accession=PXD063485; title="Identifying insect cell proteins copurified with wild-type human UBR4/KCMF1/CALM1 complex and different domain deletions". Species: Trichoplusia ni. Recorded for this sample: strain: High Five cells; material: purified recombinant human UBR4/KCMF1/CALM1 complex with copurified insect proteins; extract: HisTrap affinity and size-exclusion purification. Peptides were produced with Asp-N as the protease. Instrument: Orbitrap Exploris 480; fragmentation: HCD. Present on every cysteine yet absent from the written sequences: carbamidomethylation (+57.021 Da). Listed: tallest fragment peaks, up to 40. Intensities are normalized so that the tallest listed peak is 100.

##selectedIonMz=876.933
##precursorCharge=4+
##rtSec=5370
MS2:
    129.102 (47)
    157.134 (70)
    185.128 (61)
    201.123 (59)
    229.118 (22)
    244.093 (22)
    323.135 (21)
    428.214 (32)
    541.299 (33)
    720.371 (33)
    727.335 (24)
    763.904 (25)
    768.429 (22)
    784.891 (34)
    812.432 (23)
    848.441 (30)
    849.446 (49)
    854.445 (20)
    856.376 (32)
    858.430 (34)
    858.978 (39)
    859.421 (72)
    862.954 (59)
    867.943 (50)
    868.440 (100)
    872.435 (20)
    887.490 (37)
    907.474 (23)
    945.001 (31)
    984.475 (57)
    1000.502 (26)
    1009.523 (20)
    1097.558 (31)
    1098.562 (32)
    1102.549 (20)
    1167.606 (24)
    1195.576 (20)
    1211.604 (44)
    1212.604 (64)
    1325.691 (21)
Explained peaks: {"907.474": "y9", "858.978": "y16²⁺", "887.490": "y17²⁺ +G", "945.001": "y18²⁺ +D", "1009.523": "y19²⁺ +E", "1102.549": "y21²⁺ +DA", "229.118": "b2 +DL", "872.435": "b8", "1000.502": "b9 +Q", "428.214": "b8-NH3²⁺", "201.123": "a2"}
Potential peptides:
  DLSKIGEEQTAEDAEDGPPELLFIHGGHTAKIS | 0.90
Modifications: none; Theoretical neutral mass: 3503.7056 Da; From protein: Probable histone-binding protein Caf1 (LOC113509042, A0A7E5X604); Protein positions: 348-380